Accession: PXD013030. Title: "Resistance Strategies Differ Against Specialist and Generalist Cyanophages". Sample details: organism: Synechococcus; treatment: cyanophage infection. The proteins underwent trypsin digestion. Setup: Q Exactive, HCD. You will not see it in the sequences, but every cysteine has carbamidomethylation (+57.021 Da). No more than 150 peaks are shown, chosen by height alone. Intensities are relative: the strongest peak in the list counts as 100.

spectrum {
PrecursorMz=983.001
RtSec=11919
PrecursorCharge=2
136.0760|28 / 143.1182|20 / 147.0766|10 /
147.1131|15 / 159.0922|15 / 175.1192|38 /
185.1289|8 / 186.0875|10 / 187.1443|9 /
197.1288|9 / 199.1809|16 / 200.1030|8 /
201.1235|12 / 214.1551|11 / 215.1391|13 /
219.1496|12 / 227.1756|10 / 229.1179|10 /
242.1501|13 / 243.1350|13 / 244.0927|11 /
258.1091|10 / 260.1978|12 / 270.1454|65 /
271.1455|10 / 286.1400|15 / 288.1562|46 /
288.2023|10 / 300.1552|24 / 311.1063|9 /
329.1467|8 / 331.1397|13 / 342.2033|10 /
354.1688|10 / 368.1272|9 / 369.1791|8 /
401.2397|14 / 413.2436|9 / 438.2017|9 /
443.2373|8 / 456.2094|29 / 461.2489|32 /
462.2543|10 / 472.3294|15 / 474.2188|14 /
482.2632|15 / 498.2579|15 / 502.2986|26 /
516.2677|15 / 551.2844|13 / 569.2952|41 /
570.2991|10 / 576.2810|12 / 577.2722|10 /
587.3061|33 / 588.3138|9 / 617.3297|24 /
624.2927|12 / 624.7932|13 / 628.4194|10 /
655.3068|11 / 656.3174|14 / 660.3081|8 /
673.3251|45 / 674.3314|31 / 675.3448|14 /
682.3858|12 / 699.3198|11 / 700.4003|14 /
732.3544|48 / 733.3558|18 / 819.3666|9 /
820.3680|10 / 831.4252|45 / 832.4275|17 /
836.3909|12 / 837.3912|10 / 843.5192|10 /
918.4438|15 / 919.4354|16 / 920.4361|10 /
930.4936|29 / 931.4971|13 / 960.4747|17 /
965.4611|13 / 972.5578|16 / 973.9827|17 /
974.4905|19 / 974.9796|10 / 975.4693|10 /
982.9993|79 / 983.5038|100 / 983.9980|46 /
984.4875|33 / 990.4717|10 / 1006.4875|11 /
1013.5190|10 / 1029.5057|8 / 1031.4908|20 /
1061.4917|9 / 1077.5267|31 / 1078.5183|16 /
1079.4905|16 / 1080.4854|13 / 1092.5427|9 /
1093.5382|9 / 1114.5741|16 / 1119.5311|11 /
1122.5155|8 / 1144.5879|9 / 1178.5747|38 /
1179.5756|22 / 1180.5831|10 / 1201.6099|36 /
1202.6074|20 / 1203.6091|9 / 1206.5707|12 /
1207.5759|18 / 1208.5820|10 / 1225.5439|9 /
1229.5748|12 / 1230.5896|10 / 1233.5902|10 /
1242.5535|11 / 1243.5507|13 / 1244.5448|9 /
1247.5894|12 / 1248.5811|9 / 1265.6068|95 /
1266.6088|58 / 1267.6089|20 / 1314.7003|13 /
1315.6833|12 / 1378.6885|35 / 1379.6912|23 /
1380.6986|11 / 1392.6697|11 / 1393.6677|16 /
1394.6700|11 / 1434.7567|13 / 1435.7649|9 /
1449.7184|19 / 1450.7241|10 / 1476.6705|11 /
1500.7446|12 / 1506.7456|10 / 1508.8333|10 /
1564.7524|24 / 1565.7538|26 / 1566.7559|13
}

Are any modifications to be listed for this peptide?
Yes, list oxidation on M10.

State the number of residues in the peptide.
Peptide length = 18 residues.

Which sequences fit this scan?
SSIIDALSTM(+15.99)VVDDNQLK
Match confidence: 0.99

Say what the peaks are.
precursor 2+ isotope (983.50) | y11 (1265.61) | precursor 2+ (983.00) | b3-H2O (270.15) | y11 isotope (1266.61) | y6 (732.35) | precursor 2+ 2nd isotope (984.00) | b3 (288.16) | y7 (831.43) | b6-H2O (569.30) | y10 (1178.57) | y11-CH4SO (1201.61) | y12 (1378.69) | b6 (587.31) | y9 (1077.53) | y8 (930.49) | y14 isotope (1565.75) | y4 (502.30) | y14 (1564.75) | y5 (617.33) | int(IDA) (300.16) | y12 isotope (1379.69) | y10 isotope (1179.58) | y11-CH4SO isotope (1202.61) | y11 2nd isotope (1267.61) | y13 (1449.72) | precursor-H2O 2+ isotope (974.49) | y6 isotope (733.36) | precursor-H2O 2+ (973.98) | y7 isotope (832.43) | y10-CH4SO (1114.57) | int(II-CO) (199.18) | b5 (516.27) | b5-H2O (498.26) | y1 (147.11) | b4 (401.24) | y8 isotope (931.50) | y11-NH3 2+ (624.79) | y14 2nd isotope (1566.76) | int(QL) (242.15) | y12-CH4SO (1314.70) | y11-H2O (1247.59) | b7-H2O (682.39) | int(SI) (201.12) | y2 (260.20) | y12 2nd isotope (1380.70) | int(QL-CO) (214.16) | int(ID) (229.12) | b6-H2O isotope (570.30) | y13 isotope (1450.72) | y10 2nd isotope (1180.58) | int(IID) (342.20) | a2 (147.08) | int(II) (227.18) | int(IIDA) (413.24) | y11-CH4SO 2nd isotope (1203.61) | b6 isotope (588.31) | int(AL) (185.13)